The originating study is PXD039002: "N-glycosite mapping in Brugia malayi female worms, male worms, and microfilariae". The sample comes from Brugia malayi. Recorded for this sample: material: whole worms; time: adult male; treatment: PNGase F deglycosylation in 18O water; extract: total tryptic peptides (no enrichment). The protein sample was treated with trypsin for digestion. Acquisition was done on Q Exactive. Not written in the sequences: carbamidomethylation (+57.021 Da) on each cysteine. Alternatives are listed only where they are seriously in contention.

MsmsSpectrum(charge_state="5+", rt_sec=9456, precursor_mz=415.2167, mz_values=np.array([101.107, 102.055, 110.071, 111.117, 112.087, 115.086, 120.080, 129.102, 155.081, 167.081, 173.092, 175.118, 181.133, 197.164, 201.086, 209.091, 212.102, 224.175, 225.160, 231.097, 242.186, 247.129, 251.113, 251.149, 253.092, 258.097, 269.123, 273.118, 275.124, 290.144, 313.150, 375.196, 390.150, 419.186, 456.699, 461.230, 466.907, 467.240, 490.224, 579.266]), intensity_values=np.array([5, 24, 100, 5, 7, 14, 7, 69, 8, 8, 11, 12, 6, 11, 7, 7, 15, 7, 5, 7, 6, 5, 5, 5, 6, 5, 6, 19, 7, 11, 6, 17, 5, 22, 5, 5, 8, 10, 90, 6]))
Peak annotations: 101.11 a1; 102.06 E immonium; 110.07 H immonium; 112.09 R-NH3 immonium; 173.09 int AE-CO; 201.09 int AE; 212.10 int PN; 224.18 b2-H2O; 225.16 b2-NH3; 231.10 int TE; 242.19 b2; 247.13 int HH-CO; 251.15 int HL; 253.09 int DH; 273.12 y2-NH3; 275.12 int HH; 290.14 y2; 313.15 int PNT; 390.15 int DHH; 419.19 y3; 466.91 b12^3; 467.24 b12^3 isotope; 490.22 y4
Plausible peptides:
- KLPNTEVDHHLNAIAERD [90%]
Error: +1.2 ppm | Intensity explained: 66% | Cleavages seen: 5 of 17 | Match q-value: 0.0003 | Observed mass: 2071.047 Da